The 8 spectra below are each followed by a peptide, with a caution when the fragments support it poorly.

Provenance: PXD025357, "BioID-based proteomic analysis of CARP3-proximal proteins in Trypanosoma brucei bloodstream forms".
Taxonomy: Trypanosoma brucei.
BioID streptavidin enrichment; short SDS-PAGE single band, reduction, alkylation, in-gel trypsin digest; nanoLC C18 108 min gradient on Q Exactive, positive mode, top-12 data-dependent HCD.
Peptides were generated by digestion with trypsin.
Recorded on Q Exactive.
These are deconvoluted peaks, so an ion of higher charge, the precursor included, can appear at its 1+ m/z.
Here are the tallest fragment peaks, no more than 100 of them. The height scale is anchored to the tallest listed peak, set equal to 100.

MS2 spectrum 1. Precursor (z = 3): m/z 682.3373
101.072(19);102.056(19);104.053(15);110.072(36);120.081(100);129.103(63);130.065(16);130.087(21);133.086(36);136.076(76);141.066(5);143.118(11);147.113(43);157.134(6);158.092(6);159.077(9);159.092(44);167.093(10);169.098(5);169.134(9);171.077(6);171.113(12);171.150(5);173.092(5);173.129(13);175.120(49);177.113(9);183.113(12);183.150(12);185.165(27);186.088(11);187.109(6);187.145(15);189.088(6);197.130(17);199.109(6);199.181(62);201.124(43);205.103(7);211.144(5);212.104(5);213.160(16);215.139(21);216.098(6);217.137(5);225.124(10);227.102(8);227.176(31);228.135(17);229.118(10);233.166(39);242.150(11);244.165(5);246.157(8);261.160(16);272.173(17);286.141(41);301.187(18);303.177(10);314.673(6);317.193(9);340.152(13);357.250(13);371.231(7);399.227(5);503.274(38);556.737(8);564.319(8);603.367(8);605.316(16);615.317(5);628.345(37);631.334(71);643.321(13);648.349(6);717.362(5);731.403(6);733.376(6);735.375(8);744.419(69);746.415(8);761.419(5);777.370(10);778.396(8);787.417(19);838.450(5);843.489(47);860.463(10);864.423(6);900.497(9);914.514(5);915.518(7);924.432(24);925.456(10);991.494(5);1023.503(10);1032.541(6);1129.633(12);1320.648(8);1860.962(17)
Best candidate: IFSEM(ox)FGSNTAVIQWAAR via the M+1 peak (confidence 0.99)
Chemical formula: C92H138N24O27S
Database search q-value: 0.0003
Peak identities:
  101.072 imm. Q
  102.056 imm. E
  104.053 imm. M
  120.081 imm. F
  158.092 y1-NH3
  159.092 imm. W
  175.120 y1
  233.166 a2
  246.157 y2
  261.160 b2
  317.193 y3
  503.274 y4
  631.334 y5
  744.419 y6
  843.489 y7
  914.514 y8
  915.518 y8 isotope
  1129.633 y10

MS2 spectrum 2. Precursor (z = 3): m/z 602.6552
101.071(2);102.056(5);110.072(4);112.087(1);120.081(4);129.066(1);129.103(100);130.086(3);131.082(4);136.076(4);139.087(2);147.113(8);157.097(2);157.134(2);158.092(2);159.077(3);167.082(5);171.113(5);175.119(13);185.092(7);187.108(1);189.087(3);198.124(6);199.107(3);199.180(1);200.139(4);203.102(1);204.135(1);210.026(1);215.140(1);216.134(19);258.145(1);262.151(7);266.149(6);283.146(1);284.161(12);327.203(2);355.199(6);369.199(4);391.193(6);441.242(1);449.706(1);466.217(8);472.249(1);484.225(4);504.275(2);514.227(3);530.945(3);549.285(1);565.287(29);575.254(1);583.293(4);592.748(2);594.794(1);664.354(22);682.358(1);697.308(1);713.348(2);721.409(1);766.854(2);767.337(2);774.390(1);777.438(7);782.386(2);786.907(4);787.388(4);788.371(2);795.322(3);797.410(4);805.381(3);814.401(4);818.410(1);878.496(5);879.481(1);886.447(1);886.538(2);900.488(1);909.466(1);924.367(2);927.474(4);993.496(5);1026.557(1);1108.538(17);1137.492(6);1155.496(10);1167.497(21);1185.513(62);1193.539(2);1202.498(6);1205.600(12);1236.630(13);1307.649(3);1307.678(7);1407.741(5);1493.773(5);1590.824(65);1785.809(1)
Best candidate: SKPSVAKDDTLVVN(-nh3)GHR (confidence 0.75) / something unlisted (confidence 0.25)
Peak identities:
  110.072 imm. H
  112.087 imm. R-NH3
  157.097 b3²⁺
  158.092 y1-NH3
  175.119 y1
  198.124 b2-H2O
  199.107 b2-NH3
  216.134 b2
  258.145 SVA internal
  266.149 PSV-H2O internal
  283.146 y5²⁺
  284.161 PSV internal
  355.199 PSVA internal
  369.199 y3
  466.217 y4
  530.945 y15³⁺
  565.287 y5
  664.354 y6
  777.438 y7
  786.907 y15-H2O²⁺
  1108.538 y10
  1236.630 y11
  1307.678 y12
  1493.773 y14
  1590.824 y15

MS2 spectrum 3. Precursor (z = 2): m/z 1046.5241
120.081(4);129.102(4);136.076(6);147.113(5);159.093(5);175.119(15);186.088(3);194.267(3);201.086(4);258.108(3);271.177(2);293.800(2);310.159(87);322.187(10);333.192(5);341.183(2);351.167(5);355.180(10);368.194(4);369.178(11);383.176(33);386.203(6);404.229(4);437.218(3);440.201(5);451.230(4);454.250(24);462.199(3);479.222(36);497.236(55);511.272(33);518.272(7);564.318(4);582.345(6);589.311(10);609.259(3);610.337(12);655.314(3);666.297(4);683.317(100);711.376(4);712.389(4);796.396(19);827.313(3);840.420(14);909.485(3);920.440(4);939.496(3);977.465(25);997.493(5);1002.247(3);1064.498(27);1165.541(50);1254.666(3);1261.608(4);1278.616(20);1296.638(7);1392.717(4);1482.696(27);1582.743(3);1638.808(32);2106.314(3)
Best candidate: VK(bio)GVGEEDLVEFLEFR (confidence 0.90)
Chemical formula: C95H146N22O29S
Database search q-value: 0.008
Peak identities:
  120.081 imm. F
  175.119 y1
  322.187 y2
  437.218 b2-NH3
  451.230 y3
  454.250 b2
  511.272 b3
  518.272 y8-NH3²⁺
  564.318 y4
  582.345 a4
  610.337 b4
  711.376 y5
  796.396 b6
  840.420 y6
  939.496 y7
  1278.616 y10-H2O
  1296.638 y10
  1482.696 y12
  1638.808 y14

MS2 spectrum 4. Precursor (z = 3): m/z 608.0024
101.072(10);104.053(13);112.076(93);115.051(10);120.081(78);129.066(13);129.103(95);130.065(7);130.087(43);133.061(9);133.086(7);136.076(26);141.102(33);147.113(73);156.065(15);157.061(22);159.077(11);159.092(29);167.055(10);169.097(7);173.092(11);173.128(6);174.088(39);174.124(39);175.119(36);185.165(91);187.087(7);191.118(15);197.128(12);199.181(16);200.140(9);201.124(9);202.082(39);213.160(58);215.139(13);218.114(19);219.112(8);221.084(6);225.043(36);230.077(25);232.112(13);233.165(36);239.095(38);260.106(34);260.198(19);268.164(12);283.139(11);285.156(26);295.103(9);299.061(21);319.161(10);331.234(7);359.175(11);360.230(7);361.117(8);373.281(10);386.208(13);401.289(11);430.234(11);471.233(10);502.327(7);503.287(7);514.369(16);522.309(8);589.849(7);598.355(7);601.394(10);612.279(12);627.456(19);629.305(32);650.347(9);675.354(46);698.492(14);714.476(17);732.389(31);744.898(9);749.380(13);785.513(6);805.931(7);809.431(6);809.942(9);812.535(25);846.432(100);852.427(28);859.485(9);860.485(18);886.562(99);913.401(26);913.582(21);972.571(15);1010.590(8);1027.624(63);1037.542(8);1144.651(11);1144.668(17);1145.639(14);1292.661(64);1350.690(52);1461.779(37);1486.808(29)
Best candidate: VIFLGPSAK(cam)AMFALGDK (confidence 0.75) / something unlisted (confidence 0.25)
Peak identities:
  104.053 imm. M
  120.081 imm. F
  129.103 y1-H2O
  130.087 y1-NH3
  147.113 y1
  185.165 a2
  213.160 b2
  268.164 LGP internal
  319.161 y3
  360.230 b3
  503.287 y5
  650.347 y6
  675.354 y13²⁺
  852.427 y8
  1037.542 y9
  1292.661 y12
  1486.808 b14-NH3

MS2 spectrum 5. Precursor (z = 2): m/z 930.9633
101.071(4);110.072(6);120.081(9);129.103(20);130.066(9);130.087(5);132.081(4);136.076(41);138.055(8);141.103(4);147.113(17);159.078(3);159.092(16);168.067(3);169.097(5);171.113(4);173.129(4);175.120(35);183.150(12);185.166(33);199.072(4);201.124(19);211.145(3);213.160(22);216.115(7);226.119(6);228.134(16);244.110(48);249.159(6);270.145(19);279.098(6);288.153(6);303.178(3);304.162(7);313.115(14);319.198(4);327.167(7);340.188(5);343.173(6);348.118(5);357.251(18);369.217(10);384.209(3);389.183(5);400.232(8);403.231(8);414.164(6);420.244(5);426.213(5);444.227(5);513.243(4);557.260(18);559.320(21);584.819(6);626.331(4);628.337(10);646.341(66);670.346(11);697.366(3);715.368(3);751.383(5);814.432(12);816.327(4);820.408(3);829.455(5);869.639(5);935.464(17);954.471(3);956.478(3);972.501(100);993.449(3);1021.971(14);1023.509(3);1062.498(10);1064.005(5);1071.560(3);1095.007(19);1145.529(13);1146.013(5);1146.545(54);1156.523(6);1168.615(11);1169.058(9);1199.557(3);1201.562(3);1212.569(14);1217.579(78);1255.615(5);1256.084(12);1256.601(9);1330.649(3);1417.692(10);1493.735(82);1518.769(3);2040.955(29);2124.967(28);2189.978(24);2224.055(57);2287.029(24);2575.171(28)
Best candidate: GWVTSLAC(pam)PQTPETATK (confidence 0.90)
Chemical formula: C81H129N21O27S
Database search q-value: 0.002
Peak identities:
  101.071 imm. Q
  129.103 y1-H2O
  130.087 y1-NH3
  147.113 y1
  159.092 imm. W
  216.115 a2
  244.110 b2
  270.145 VTS-H2O internal
  288.153 VTS internal
  319.198 y3
  327.167 PQT internal
  343.173 b3
  420.244 y4
  426.213 b4-H2O
  444.227 b4
  513.243 b5-H2O
  626.331 b6-H2O
  628.337 y6-H2O
  646.341 y6
  697.366 b7-H2O
  715.368 b7
  954.471 y9-H2O
  972.501 y9
  1146.545 y10
  1199.557 y11-H2O
  1217.579 y11
  1330.649 y12
  1417.692 y13
  1518.769 y14

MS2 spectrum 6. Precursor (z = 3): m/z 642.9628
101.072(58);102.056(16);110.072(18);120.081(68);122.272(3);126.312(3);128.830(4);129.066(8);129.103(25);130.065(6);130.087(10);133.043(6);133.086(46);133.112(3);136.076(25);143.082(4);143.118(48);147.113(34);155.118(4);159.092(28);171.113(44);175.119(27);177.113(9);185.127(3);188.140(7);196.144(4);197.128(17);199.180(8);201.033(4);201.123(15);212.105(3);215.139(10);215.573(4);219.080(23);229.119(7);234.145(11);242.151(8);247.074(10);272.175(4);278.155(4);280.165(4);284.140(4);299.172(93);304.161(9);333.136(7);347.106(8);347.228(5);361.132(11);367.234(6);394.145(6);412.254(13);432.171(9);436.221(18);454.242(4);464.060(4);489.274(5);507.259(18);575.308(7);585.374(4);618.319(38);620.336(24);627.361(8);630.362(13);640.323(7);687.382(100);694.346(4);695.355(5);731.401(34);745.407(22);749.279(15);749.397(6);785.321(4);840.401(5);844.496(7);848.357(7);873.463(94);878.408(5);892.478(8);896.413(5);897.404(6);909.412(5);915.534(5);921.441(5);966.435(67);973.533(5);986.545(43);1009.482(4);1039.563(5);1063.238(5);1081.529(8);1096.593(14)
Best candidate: C(pam)WATTDVIGC(cam)EIASAMK (confidence 0.70) / something unlisted (confidence 0.30)
Peak identities:
  102.056 imm. E
  129.103 y1-H2O
  130.087 y1-NH3
  133.043 imm. C(cam)
  147.113 y1
  159.092 imm. W
  278.155 y2
  333.136 a2
  361.132 b2
  432.171 b3
  436.221 y4
  507.259 y5
  620.336 y6
  749.279 b6
  749.397 y7
  848.357 b7
  909.412 y8
  966.435 y9

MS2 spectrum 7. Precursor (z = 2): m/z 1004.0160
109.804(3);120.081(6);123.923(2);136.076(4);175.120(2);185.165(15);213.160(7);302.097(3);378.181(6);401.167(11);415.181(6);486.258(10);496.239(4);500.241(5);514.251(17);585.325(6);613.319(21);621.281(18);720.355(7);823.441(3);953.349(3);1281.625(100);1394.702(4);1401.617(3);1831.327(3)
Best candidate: VIGEDVIPYTSLVGWC(pam)GK (confidence 0.40) / something unlisted (confidence 0.60)
Peak identities:
  136.076 imm. Y
  185.165 a2
  213.160 b2
  302.097 GED internal
  378.181 y3
  401.167 GEDV internal
  415.181 IGED internal
  486.258 a5
  496.239 b5-H2O
  514.251 b5
  585.325 a6
  613.319 b6
  621.281 y5
  720.355 y6
  1281.625 y11
  1394.702 y12

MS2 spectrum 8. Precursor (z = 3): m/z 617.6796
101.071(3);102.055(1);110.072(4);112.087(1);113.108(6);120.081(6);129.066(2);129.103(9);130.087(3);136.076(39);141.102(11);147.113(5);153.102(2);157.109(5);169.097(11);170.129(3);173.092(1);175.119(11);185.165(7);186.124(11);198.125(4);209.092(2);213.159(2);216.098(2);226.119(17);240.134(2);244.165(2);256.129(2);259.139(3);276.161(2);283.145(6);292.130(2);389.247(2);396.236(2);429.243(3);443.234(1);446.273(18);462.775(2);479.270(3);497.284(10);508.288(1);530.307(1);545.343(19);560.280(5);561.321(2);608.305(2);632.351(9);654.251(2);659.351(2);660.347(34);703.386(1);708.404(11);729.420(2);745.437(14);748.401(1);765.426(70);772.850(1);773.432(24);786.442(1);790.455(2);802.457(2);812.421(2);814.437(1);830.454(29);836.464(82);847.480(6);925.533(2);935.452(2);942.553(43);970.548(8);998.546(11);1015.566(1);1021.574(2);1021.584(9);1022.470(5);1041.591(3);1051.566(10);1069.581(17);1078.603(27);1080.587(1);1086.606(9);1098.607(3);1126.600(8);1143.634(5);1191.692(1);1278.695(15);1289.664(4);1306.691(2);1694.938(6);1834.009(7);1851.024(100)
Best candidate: RPAATYLGK(cam)AGYVGLTR (confidence 0.90)
Chemical formula: C83H135N25O23
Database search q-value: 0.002
Peak identities:
  101.071 AG-CO internal
  112.087 imm. R-NH3
  129.066 AG internal
  136.076 imm. Y
  141.102 PA-CO internal
  157.109 y1-H2O
  169.097 PA internal
  173.092 AT internal
  175.119 y1
  186.124 y3-H2O²⁺
  240.134 PAA internal
  259.139 y2-NH3
  292.130 AGY internal
  389.247 y3
  396.236 b4
  429.243 y4-NH3
  446.273 y4
  479.270 b5-H2O
  497.284 b5
  508.288 b9²⁺
  545.343 y5
  632.351 a6
  660.347 b6
  703.386 b13²⁺
  708.404 y6
  745.437 a7
  748.401 y7-NH3
  765.426 y7
  773.432 b7
  802.457 a8
  830.454 b8
  836.464 y8
  998.546 b9-NH3
  1015.566 b9
  1021.574 y9
  1069.581 b10-NH3
  1078.603 y10
  1086.606 b10
  1126.600 b11-NH3
  1143.634 b11
  1191.692 y11
  1278.695 a12
  1289.664 b12-NH3
  1306.691 b12
  1694.938 y16
  1851.024 p